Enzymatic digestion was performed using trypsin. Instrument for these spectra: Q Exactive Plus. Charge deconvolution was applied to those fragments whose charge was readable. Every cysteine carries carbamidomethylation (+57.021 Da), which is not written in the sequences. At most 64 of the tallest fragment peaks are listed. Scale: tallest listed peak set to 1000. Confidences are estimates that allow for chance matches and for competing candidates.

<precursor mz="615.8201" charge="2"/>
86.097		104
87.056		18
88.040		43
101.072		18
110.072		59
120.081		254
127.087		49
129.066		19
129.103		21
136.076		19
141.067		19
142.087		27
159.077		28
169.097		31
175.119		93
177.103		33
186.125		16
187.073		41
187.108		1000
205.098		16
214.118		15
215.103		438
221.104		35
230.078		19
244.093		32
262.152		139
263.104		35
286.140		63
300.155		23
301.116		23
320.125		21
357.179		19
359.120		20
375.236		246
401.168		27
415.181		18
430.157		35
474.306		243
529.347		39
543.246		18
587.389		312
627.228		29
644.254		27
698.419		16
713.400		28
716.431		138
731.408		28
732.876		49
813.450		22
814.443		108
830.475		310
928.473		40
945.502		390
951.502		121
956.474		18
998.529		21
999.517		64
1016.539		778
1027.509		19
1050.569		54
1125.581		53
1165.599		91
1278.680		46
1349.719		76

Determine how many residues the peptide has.
A total of 11 residues.

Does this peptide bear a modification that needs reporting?
No, none to report.

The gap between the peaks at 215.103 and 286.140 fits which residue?
That is a gap of 71.037, so it matches alanine (A) (residue mass 71.037).

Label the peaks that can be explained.
imm L/I	86.097
imm N	87.056
a1	88.040
int AD-CO	159.077
y1	175.119
int AD	187.073
a2	187.108
b2	215.103
int DN	230.078
int NE	244.093
y2	262.152
b3	286.140
int ADN	301.116
int NEL	357.179
int DNE	359.120
y3	375.236
b4	401.168
int ADNE	430.157
y4	474.306
y5	587.389
b6-NH3	627.228
b6	644.254
y6-H2O	698.419
y6	716.431
y7-NH3	813.450
y7	830.475
y8-NH3	928.473
y8	945.502
y9-H2O	998.529
y9-NH3	999.517
y9	1016.539

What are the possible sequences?
DVADNELVLSR
Est. probability: 99%

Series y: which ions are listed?
y1, y2, y3, y4, y5, y6, y7, y8 and y9.

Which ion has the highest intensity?
That peak, m/z 187.108, is a2: the first 2 residues (DV), charge 1+, minus CO.

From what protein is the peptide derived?
Bifunctional protein GlmU (glmU, A0A6S5KHV3), residues 430 to 440.